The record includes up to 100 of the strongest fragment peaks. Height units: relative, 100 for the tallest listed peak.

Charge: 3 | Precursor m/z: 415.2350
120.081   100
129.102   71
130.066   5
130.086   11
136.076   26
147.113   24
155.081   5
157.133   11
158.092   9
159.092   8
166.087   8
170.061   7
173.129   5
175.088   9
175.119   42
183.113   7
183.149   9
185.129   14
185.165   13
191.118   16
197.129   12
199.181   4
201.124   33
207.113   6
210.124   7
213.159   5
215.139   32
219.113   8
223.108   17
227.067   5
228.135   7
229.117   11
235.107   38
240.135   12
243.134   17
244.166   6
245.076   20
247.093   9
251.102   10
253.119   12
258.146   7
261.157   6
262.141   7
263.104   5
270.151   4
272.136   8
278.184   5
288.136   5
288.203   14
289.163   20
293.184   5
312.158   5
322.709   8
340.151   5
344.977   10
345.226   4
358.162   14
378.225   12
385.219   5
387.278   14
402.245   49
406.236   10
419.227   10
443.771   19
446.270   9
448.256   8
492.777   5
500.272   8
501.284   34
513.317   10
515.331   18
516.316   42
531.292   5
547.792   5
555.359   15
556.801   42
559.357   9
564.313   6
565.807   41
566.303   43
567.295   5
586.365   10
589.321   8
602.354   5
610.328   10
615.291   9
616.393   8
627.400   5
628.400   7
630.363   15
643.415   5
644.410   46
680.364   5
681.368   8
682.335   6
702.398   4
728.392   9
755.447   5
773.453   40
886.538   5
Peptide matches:
1. IEDLEKEVLR 0.99
Modified residues: none; Molecular formula: C54H94N14O19; Cleavages seen: 8 of 9; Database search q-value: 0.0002; Residues whose order the peaks leave open: E7-V8
Fragment assignments: 158.092 -> y1-NH3, 175.119 -> y1, 215.139 -> a2, 243.134 -> b2, 288.203 -> y2, 322.709 -> y5(2+), 340.151 -> b3-H2O, 358.162 -> b3, 378.225 -> y6-H2O(2+), 443.771 -> y7(2+), 492.777 -> y8-NH3(2+), 501.284 -> y8(2+), 516.316 -> y4, 556.801 -> y9-H2O(2+), 565.807 -> y9(2+), 644.410 -> y5, 728.392 -> b6, 755.447 -> y6-H2O, 773.453 -> y6, 886.538 -> y7
Looks chimeric with: LKEEIDLLNR (3+, m/z 414.91): 289.163 -> y2, 402.245 -> y3, 500.272 -> b4, 515.331 -> y4, 630.363 -> y5

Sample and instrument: Sample conditions: strain: H9c2. Enzyme used for proteolysis: trypsin. The method of fragmentation was HCD.